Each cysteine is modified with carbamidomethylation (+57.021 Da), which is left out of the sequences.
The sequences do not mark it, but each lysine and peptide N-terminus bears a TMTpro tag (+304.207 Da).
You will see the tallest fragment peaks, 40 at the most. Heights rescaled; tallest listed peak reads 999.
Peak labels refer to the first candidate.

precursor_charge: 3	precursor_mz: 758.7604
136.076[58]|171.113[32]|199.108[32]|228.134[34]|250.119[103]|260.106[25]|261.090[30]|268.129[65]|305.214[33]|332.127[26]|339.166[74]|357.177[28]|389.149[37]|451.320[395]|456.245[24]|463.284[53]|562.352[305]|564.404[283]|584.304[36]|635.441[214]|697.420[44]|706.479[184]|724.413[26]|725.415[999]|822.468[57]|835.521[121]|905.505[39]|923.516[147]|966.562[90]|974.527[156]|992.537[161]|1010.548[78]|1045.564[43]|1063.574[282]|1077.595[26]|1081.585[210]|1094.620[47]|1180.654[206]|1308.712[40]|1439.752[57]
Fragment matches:
451.320: y1 +K
564.404: y2 +L
635.441: y3 +A
706.479: y4 +A
835.521: y5 +E
966.562: y6 +M
1094.620: y7 +Q
463.284: b2 +SA
562.352: b3 +V
725.415: b4 +Y
822.468: b5 +P
923.516: b6 +T
1010.548: b7 +S
1081.585: b8 +A
1180.654: b9 +V
1308.712: b10 +Q
1439.752: b11 +M
1077.595: y7-NH3
905.505: b6-H2O
992.537: b7-H2O
1063.574: b8-H2O
697.420: a4
171.113: AV internal
199.108: PT internal
228.134: VQ internal
260.106: QM internal
261.090: ME internal
332.127: MEA internal
357.177: PTSA internal
389.149: QME internal
456.245: PTSAV internal
584.304: PTSAVQ internal
136.076: imm(Y)
305.214: whole tag
Rank 1: SAVYPTSAVQMEAALK, very high
Molecular formula: C89[13C]14H170N20[15N]4O30S; Error: +0.3 ppm; Intensity explained: 90%; Backbone bonds with an ion: 14 of 15; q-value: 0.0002; Neutral mass: 2273.259 Da; Residues the ladder does not order: S1-A2

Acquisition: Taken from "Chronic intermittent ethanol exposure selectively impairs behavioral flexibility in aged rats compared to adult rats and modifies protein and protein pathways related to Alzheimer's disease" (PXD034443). The analysed material came from Rattus norvegicus. Experimental condition: material: hippocampus; time: aged (70 weeks old at start); tmt mix: ethanol gavage and water gavage rats; fraction: 6. Proteins were subjected to digestion with trypsin. Instrument = Q Exactive HF.